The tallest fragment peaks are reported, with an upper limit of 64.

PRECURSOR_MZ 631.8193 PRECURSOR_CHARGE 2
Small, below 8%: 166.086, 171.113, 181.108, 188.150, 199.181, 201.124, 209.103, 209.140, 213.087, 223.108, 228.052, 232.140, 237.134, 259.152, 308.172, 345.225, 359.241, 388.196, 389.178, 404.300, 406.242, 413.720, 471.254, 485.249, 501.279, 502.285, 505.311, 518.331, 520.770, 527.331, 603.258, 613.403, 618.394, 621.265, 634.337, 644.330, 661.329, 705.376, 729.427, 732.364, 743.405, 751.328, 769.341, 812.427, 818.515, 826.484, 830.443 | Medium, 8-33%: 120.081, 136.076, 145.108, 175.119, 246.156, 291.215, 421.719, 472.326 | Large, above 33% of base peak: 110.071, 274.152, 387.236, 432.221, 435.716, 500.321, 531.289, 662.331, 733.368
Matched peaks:
y1	166.086
y2	223.108
b3	432.221
b4	531.289
b5	662.331
b6	733.368
b7(2+)	435.716
b8(2+)	485.249
b9(2+)	520.770
a1	188.150
a5	634.337
a6	705.376
internal VA	171.113
internal AH-28	181.108
internal AH	209.103
internal HV-28	209.140
internal HV	237.134
internal AHV	308.172
Imm-H	110.071
Imm-F	120.081
cleaved tag	145.108
Match: [+144.1021]-ATDVMAHVAGF (95%)
Modified residues: an iTRAQ 4-plex tag on the N-terminus; Mass error: -0.5 ppm; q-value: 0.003; Protein: Oxaloacetate tautomerase Fahd2a, mitochondrial (Fahd2a, Q3TC72); Location: 175-185; Protein's organism: Mus musculus; Precursor neutral mass: 1261.624 Da; Cleavage: one end was not made by the enzyme; Order not fixed by the main ion series: A1-D3

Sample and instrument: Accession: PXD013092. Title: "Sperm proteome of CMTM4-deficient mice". Sample: Mus musculus. Recorded for this sample: material: sperm; itraq mix: Cmtm4 knockout and wild type. Digestion was done with trypsin. Run on Q Exactive.